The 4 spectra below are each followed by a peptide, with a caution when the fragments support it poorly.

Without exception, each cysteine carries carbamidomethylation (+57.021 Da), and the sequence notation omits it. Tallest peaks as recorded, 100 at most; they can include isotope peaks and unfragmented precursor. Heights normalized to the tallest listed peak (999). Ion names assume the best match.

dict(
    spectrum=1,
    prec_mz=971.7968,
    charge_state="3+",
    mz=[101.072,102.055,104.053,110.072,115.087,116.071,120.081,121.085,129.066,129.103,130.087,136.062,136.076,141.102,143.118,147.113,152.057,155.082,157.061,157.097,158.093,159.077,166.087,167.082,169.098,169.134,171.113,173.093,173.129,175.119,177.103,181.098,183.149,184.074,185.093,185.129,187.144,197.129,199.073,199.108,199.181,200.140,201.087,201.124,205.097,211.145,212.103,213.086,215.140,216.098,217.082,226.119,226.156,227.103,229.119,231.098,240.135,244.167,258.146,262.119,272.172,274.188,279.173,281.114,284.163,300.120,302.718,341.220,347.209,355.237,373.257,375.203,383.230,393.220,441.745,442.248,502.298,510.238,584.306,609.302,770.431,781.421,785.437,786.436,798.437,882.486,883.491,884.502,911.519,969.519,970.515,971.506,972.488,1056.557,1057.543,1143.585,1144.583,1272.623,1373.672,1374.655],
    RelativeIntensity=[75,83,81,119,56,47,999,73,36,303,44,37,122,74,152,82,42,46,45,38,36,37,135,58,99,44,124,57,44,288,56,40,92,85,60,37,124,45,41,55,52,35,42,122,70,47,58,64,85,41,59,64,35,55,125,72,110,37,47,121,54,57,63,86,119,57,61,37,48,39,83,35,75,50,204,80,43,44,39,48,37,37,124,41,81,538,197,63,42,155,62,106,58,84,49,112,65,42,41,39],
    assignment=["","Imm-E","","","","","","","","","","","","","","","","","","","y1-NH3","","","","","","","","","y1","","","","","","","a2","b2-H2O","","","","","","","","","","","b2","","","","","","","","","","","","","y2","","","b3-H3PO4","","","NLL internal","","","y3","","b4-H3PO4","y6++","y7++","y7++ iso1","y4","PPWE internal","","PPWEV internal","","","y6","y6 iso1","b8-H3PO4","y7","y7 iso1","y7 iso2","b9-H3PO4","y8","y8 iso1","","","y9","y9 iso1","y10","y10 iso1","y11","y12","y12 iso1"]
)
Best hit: TLS[Phospho]VTSNLLLDSSETESSSPPWEVVR
Confidence: 0.45
Other candidates: TLSVTS[Phospho]NLLLDSSETESSSPPWEVVR (confidence 0.25); TLSVT[Phospho]SNLLLDSSETESSSPPWEVVR (confidence 0.10); TLSVTSNLLLDS[Phospho]SETESSSPPWEVVR (confidence 0.05)

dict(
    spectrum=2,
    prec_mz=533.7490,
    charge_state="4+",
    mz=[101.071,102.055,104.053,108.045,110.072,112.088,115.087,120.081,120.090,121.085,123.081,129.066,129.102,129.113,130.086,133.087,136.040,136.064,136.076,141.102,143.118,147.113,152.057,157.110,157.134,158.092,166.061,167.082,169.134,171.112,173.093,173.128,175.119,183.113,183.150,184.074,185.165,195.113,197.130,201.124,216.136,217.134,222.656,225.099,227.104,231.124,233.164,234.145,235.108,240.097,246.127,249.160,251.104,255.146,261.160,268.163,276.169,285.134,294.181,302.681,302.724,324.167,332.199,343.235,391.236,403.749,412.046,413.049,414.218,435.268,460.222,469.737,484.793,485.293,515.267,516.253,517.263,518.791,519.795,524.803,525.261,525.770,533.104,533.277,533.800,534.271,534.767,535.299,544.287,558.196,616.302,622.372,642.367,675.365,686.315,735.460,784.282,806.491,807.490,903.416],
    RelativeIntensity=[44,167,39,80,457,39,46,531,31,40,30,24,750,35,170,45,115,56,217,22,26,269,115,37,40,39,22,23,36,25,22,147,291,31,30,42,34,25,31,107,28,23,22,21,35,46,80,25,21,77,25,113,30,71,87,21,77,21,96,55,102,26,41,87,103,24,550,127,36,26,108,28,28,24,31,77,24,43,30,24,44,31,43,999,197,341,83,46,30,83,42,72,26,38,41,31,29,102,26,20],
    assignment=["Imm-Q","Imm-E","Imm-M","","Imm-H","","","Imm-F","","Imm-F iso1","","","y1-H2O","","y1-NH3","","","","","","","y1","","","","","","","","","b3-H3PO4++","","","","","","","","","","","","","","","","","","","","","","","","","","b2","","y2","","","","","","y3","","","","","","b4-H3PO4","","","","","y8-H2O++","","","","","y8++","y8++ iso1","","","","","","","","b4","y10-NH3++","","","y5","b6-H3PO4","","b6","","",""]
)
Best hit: KFS[Phospho]DPEVQADMKHFPFK selected as M+1
Confidence: 0.99
Calculated mass: 2129.9646 Da

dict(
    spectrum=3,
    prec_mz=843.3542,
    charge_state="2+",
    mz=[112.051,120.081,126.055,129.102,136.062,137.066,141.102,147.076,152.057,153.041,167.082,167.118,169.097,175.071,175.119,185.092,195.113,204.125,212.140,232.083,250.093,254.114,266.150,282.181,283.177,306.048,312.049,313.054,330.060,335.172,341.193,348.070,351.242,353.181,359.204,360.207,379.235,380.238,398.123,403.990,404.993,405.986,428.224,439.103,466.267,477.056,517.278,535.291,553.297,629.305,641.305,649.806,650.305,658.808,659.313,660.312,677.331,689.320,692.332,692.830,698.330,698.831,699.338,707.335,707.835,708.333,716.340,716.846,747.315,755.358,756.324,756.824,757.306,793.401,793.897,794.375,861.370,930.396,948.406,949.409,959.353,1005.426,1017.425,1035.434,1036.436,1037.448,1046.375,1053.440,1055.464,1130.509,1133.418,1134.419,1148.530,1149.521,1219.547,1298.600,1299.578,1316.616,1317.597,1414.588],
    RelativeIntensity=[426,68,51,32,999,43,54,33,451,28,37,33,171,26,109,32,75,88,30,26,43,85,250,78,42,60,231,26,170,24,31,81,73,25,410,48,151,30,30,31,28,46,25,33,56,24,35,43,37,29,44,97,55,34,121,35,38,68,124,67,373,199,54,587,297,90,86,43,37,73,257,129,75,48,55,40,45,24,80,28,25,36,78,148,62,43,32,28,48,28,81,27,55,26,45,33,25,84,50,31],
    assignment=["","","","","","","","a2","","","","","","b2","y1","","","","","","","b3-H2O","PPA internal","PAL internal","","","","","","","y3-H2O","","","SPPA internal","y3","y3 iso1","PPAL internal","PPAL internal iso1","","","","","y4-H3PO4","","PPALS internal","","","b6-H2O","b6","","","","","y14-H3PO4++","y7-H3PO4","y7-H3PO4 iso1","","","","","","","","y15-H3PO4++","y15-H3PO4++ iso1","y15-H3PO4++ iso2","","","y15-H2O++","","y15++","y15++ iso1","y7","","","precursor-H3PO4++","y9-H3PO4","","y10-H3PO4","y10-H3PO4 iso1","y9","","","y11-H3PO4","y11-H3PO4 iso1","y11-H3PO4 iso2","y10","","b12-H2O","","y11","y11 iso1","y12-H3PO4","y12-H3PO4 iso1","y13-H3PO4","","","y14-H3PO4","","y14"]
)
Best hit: SSPPALSSSDSGSS[Phospho]PSR
Confidence: 0.85
Other candidates: SSPPALSSSDS[Phospho]GSSPSR (confidence 0.05)
Calculated mass: 1684.6941 Da

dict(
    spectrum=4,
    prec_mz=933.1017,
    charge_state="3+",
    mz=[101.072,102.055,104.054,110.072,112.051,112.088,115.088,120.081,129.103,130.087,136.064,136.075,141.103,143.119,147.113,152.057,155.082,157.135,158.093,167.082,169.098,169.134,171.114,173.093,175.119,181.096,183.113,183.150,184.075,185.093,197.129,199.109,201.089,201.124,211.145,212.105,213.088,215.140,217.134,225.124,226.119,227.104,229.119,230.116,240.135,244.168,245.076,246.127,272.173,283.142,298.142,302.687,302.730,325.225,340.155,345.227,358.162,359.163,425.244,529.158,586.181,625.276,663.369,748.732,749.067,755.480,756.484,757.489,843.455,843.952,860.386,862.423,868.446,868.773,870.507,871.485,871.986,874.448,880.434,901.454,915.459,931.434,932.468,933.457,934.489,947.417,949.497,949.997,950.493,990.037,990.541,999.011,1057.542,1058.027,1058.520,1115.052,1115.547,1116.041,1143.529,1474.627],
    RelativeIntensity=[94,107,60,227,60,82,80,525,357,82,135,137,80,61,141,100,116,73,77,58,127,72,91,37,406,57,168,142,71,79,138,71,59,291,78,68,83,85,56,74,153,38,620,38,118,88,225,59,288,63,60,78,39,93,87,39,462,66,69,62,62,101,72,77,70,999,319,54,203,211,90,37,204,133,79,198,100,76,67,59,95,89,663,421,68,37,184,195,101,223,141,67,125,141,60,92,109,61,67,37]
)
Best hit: no reliable match

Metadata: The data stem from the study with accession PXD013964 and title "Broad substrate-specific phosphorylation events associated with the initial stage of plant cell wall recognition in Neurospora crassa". Organism(s): Neurospora crassa. Acquired on Q Exactive.